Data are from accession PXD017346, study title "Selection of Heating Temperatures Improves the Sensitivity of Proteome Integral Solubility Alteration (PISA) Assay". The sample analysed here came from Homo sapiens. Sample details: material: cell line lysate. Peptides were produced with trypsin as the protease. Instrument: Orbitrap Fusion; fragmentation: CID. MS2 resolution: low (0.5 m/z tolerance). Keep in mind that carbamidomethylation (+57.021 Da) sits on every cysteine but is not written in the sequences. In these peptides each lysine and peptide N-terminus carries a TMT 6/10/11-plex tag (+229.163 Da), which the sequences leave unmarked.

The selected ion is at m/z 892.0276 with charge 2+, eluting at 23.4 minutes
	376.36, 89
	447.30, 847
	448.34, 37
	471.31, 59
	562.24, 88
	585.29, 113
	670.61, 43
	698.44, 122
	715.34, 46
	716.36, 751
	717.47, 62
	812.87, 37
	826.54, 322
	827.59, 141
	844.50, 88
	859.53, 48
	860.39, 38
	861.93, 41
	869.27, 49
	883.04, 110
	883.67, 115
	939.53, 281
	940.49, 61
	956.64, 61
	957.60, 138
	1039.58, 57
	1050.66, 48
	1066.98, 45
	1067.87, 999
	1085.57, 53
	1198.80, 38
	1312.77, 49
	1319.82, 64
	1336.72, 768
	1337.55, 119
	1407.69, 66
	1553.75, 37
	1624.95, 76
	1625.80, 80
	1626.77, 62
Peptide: LQNLQLQPGN[Deamidated]AK
Conf.: 99%
PTMs: deamidation on N10
Formula: C73[13C]8H137N19[15N]2O23
Monoisotopic mass: 1782.0405 Da
Precursor error: +0.1 ppm
Explained intensity: 71%
From protein: Sterol carrier protein 2 (SCP2, P22307)
Location: 535-546
Protein's organism: Homo sapiens
Precursor neutral mass: 1782.041 Da
Ions assigned:
y2: 447.30
b10: 1336.72
y5: 716.36
b5: 826.54
b6: 939.53
b5 M+1: 827.59
y7: 957.60
b4: 698.44
b10 M+1: 1337.55
b3: 585.29
p-H2O^2: 883.04
y1: 376.36
y6: 844.50
y3: 562.24
b11: 1407.69
b10-NH3: 1319.82
y5 M+1: 717.47
b2: 471.31
a7: 1039.58
y8: 1085.57
y10: 1312.77
b7-NH3: 1050.66
y9: 1198.80
y2 M+1: 448.34